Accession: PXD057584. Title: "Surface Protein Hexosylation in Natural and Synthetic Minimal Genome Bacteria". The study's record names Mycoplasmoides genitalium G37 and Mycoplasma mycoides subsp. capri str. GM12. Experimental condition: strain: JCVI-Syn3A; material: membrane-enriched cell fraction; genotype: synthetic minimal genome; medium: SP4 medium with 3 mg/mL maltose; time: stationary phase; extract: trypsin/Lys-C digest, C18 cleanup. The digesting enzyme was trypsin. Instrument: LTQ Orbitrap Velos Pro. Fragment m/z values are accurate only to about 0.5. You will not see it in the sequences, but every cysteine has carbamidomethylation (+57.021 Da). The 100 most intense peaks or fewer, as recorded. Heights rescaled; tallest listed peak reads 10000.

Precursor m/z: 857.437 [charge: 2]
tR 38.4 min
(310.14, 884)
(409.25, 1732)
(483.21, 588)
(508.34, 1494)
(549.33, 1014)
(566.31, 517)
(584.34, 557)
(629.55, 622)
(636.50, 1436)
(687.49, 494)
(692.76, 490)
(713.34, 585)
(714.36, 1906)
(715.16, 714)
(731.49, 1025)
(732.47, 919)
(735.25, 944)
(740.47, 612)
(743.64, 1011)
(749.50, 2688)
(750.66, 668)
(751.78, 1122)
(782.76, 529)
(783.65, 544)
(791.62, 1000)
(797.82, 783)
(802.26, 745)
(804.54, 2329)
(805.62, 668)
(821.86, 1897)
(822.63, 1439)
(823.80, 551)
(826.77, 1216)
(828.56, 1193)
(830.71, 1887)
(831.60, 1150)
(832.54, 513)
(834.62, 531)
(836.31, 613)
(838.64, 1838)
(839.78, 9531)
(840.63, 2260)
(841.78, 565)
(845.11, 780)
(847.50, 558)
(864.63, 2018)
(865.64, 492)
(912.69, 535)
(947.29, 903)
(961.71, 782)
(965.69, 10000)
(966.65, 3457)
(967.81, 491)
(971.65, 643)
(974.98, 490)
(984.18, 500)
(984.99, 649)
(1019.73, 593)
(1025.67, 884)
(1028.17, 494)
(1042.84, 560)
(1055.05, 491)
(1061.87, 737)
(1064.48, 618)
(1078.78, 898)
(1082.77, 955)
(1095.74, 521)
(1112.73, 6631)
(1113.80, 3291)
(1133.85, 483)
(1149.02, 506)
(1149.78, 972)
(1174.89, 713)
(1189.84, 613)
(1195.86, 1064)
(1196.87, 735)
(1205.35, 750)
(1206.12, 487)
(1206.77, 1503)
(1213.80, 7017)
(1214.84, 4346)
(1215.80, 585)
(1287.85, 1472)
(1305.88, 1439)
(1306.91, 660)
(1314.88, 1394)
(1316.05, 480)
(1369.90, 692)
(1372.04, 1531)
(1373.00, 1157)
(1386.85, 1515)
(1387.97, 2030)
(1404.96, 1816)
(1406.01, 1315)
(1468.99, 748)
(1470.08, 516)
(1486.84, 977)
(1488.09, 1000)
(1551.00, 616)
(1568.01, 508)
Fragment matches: y2 at 310.14 | y3 at 409.25 | y4 at 508.34 | y5 at 636.50 | y7 at 864.63 | y8 at 965.69 | y9 at 1112.73 | y10 at 1213.80 | y11 at 1314.88 | y12 at 1372.04 | y13 at 1486.84 | b10 at 1078.78 | b11 at 1206.77 | b12 at 1305.88 | b13 at 1404.96 | b14 at 1568.01 | y7-NH3 at 847.50 | y9-NH3 at 1095.74 | y10-H2O at 1195.86 | y13-H2O at 1468.99 | y13-H2O++ at 735.25 | b6-H2O at 584.34 | b12-H2O at 1287.85 | b13-H2O at 1386.85 | b14-NH3 at 1551.00 | b7-H2O or y6-H2O at 731.49 | y6 or b7 at 749.50 | y7 iso1 at 865.64 | y8 iso1 at 966.65 | y9 iso1 at 1113.80 | y10 iso1 at 1214.84 | b12 iso1 at 1306.91 | y11 iso1 at 1316.05 | y12 iso1 at 1373.00 | b13 iso1 at 1406.01 | y13-H2O iso1 at 1470.08
Match: LNDGTTFTDLQVVYK
Match confidence: 99%
Runners-up: none
Modifications: none | Chemical formula: C77H120N18O26 | Explained intensity: 52% | Bonds covered: 12 of 14 | From protein: Asparagine--tRNA ligase (asnS, Q6MUF2) | Residues: 38-52 | Observed mass: 1712.859 Da | Cleavage: one end was not made by the enzyme | Stretches of unproven order: L1-N2, D9-L10